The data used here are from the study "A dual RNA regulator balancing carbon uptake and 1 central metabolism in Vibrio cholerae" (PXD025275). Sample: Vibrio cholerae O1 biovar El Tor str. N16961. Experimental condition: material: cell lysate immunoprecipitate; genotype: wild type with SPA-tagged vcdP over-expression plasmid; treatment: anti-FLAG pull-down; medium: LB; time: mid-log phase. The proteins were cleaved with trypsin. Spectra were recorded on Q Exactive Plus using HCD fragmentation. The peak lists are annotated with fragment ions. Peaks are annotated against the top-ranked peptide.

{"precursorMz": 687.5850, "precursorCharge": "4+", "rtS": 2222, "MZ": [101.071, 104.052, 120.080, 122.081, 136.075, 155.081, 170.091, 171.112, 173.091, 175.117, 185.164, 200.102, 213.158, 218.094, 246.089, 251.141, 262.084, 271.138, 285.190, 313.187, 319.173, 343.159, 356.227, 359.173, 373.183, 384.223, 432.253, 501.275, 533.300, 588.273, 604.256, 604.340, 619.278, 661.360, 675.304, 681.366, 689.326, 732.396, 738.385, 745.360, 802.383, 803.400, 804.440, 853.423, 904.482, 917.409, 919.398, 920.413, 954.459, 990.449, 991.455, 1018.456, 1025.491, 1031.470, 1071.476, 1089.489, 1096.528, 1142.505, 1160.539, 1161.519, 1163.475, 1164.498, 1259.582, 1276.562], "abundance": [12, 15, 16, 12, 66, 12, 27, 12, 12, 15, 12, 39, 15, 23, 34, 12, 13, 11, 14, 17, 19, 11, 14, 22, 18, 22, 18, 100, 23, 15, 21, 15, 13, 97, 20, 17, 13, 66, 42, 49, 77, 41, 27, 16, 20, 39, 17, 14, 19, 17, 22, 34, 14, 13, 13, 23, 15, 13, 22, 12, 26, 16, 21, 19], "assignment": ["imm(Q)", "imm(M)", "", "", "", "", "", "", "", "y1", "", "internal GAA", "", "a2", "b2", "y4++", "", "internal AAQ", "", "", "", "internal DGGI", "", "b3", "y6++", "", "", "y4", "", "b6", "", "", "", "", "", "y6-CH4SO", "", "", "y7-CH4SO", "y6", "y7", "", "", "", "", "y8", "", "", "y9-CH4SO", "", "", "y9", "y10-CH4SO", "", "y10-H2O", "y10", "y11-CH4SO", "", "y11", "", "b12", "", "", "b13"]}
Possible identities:
* NMITGAAQM[+15.9949]DGGILVVAATDGPM[+15.9949]PQTR [high]
* NM[+15.9949]ITGAAQMDGGILVVAATDGPM[+15.9949]PQTR [very low]
Error: +0.8 ppm
Measured neutral mass: 2746.311 Da
Residues the ladder does not order: N1-M2, T4-A6, A7-G12, L14-V16, P22-M23, P24-T26